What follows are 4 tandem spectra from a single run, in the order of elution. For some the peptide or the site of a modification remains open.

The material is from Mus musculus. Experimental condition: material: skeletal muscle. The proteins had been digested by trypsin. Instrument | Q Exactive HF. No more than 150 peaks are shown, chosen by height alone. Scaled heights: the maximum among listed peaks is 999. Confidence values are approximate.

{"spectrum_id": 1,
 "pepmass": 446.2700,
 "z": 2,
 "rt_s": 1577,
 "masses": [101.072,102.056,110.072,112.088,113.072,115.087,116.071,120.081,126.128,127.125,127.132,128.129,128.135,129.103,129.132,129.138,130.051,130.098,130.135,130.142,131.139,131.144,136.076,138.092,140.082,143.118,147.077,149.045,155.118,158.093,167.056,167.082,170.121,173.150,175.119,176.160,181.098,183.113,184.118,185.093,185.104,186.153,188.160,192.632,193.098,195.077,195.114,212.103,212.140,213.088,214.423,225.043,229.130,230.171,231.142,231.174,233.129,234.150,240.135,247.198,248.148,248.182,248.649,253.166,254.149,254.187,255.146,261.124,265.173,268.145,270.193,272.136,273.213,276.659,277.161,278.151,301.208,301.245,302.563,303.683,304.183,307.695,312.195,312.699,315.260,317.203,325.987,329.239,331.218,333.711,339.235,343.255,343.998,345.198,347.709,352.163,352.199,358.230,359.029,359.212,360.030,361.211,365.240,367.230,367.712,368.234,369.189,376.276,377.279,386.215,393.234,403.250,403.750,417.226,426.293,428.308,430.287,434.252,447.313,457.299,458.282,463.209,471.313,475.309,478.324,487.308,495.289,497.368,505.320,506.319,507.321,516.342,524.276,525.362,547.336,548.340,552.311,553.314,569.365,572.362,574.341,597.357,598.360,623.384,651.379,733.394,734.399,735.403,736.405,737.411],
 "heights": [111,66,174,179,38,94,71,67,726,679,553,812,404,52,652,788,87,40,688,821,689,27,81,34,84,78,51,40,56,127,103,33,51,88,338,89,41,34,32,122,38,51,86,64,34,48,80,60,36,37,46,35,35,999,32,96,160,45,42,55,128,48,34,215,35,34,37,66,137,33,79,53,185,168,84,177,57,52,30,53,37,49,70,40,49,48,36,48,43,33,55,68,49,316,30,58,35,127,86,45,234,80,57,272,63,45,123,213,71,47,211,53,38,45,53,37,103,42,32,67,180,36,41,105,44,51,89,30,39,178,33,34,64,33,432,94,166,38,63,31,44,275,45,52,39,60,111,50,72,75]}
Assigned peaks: nothing assigned
Leading candidate: no reliable match

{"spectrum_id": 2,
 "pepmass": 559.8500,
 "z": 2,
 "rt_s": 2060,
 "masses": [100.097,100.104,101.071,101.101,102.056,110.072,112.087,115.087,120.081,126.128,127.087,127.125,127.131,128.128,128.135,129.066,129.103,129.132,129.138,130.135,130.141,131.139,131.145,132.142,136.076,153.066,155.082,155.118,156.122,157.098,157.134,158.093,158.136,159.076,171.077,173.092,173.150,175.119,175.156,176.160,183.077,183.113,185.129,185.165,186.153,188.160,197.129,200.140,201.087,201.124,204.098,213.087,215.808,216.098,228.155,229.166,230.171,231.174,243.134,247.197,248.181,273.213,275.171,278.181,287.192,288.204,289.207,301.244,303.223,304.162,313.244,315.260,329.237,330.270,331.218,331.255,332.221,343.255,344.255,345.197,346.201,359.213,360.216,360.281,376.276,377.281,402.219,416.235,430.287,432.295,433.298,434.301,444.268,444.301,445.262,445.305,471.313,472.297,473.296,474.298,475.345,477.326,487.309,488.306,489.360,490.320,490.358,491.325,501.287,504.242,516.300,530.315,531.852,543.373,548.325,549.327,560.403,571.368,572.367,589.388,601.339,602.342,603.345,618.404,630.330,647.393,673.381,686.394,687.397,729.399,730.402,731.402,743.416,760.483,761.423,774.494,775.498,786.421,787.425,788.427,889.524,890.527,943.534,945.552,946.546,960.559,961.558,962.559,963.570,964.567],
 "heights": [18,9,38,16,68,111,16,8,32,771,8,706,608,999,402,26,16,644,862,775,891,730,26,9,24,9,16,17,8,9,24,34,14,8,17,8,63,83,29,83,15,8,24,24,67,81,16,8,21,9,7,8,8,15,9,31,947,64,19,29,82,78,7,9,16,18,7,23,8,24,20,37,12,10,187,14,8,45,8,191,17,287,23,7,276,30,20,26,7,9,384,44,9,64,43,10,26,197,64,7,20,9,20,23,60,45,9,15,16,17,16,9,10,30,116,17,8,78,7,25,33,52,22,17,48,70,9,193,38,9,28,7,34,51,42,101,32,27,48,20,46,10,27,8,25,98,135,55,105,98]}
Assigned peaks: nothing assigned
Leading candidate: unassigned

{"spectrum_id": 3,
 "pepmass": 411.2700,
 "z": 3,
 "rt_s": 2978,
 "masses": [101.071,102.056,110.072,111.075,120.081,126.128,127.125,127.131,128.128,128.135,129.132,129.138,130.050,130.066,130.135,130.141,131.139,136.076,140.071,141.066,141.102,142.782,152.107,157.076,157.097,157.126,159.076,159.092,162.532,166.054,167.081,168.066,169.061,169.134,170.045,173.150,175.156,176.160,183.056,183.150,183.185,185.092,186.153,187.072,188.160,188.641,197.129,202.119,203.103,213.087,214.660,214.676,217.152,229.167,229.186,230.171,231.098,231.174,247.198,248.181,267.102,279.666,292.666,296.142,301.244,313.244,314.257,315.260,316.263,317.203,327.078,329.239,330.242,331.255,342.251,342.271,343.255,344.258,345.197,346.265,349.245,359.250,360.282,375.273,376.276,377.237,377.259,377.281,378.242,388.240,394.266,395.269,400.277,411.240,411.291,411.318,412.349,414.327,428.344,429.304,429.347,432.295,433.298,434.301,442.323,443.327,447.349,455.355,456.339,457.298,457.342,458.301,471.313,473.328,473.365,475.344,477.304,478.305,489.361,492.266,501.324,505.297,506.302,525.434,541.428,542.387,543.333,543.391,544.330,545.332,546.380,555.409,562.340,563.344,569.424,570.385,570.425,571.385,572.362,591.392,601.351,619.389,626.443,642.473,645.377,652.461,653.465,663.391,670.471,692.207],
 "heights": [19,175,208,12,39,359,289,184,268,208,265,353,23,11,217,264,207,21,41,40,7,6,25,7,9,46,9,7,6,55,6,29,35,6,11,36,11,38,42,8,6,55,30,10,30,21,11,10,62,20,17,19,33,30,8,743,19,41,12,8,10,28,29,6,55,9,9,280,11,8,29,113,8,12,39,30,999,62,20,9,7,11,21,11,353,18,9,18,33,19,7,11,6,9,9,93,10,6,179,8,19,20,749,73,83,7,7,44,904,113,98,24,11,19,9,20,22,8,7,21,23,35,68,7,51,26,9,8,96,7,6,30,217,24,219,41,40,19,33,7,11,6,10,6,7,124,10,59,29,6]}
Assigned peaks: nothing assigned
Leading candidate: no confident match

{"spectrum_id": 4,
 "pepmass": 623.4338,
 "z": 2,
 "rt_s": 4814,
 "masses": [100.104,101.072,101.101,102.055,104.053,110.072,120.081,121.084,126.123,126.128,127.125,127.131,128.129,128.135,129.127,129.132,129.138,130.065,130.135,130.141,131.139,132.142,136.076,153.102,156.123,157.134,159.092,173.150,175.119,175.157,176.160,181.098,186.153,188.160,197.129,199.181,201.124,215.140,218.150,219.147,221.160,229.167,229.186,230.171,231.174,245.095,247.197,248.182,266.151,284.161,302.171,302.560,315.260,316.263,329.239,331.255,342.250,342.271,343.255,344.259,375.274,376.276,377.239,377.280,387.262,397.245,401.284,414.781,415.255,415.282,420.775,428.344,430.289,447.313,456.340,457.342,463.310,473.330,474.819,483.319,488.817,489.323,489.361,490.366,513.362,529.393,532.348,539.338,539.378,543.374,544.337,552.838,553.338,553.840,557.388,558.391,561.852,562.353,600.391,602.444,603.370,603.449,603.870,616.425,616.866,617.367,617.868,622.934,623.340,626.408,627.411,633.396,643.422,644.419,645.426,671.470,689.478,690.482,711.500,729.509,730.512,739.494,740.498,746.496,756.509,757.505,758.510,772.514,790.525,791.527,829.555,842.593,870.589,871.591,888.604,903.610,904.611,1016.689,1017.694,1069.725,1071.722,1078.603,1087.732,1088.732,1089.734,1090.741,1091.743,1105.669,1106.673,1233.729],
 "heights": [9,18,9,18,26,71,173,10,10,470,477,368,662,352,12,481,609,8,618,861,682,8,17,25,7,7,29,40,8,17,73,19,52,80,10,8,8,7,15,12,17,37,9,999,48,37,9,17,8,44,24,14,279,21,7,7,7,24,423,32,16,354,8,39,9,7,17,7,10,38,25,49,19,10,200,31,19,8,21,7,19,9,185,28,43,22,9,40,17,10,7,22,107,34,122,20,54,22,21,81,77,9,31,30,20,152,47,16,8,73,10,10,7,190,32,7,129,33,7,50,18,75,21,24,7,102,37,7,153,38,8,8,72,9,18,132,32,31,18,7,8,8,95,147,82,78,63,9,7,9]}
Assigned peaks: nothing assigned
Leading candidate: not identified